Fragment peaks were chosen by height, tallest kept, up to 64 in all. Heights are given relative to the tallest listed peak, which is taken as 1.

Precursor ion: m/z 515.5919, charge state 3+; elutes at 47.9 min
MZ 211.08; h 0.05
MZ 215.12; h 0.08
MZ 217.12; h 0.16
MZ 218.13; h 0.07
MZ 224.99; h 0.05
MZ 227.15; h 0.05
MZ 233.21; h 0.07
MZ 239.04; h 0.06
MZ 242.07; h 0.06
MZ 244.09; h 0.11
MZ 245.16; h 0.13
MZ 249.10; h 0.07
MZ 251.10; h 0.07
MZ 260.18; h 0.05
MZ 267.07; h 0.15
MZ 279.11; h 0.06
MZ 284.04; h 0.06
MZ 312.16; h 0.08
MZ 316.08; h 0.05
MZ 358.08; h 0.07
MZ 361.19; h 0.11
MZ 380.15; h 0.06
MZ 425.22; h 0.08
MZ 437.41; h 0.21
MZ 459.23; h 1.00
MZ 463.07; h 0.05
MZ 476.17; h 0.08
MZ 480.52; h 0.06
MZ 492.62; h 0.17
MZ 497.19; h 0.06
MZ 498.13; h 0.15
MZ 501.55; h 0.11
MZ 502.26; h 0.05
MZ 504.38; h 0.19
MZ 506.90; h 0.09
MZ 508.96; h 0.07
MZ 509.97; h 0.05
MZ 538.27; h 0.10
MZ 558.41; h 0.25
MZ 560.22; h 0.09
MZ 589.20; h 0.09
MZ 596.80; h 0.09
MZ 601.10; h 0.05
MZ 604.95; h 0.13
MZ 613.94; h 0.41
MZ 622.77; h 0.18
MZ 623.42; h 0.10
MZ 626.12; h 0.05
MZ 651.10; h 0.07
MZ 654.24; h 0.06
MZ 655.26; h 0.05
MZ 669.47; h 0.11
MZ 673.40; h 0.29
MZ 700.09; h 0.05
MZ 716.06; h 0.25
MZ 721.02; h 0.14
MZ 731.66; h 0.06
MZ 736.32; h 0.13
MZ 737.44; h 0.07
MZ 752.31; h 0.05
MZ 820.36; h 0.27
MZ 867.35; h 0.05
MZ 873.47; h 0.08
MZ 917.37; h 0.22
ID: NGEELEHFLDTIK
Match confidence: near certain
Runners-up: none
PTMs: none; Monoisotopic mass: 1543.7518 Da; Error: +1.3 ppm; Cleavages seen: 10 of 12; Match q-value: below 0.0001; Source protein: Uncharacterized protein (zpbO, S5DW22); Residues: 55-67; Protein's organism: Bacillus subtilis; Neutral mass: 1543.754 Da; Order not shown by the fragments: G2-E3, I12-K13
Fragment ions: 242.07 = y2-H2O; 260.18 = y2; 284.04 = b3-NH3; 361.19 = y3; 437.41 = y7^2; 476.17 = y4; 501.55 = y8^2; 558.41 = y9^2; 589.20 = y5; 613.94 = y10-H2O^2; 622.77 = y10^2; 654.24 = b6-H2O; 716.06 = y12^2; 736.32 = y6; 737.44 = y6 isotope; 873.47 = y7

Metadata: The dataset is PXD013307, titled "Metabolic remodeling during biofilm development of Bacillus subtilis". This sample is of Bacillus subtilis subsp. subtilis NCIB 3610 = ATCC 6051 = DSM 10 origin. Sample conditions: strain: NCIB 3610; material: pellicle biofilm cells; time: 28 h. The proteins underwent trypsin digestion. For these spectra the fragmentation method was HCD. Fragment tolerance: 0.5 m/z.